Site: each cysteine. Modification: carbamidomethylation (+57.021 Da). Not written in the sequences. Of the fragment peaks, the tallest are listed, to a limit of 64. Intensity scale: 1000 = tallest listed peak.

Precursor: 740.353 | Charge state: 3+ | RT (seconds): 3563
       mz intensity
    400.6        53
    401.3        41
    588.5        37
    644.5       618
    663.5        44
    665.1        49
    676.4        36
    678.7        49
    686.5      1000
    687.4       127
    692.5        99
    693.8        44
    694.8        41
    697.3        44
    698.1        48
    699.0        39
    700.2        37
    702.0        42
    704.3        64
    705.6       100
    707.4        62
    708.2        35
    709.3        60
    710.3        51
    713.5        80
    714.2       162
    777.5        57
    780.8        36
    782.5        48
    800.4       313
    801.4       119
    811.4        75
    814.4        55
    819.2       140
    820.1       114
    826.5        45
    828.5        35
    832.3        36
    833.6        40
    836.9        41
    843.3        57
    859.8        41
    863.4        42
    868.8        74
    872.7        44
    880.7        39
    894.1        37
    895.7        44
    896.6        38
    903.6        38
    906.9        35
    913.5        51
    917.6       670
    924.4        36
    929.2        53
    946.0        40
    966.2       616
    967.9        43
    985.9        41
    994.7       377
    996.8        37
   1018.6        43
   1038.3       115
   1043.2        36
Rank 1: GSSGPPVYVDLAYIPN[Deamidated]HCSGK
Probability correct: 85%
Runners-up: something unlisted, 15%
Modifications: deamidation on N16 | Elemental formula: C98H147N25O32S | Intensity explained: 45% | Bonds covered: 7 of 20 | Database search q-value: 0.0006 | Protein: Microtubule-associated protein 1A (Map1a, Q9QYR6) | Measured neutral mass: 2218.037 Da | Stretches of unproven order: G1-S2, P6-V7, Y8-Y13, P15-K21
Matched peaks: y(17) 3+ 644.5, y(19) 3+ 692.5, y(7) 800.4, y(7) isotope 801.4, y(14) 2+ 819.2, y(8) 913.5, y(16) 2+ 917.6, y(17) 2+ 966.2, y(18) 2+ 994.7, y(19) 2+ 1038.3

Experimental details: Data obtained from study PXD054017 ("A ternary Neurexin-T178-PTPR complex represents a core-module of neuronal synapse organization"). The study covers Mus musculus and Rattus norvegicus. Sample details: material: brain membrane fraction; treatment: affinity purification with anti-GBRG2; method: Orbitrap Elite, CID top10. enzyme=trypsin. Fragment masses are of low resolution, good to about 0.5 m/z.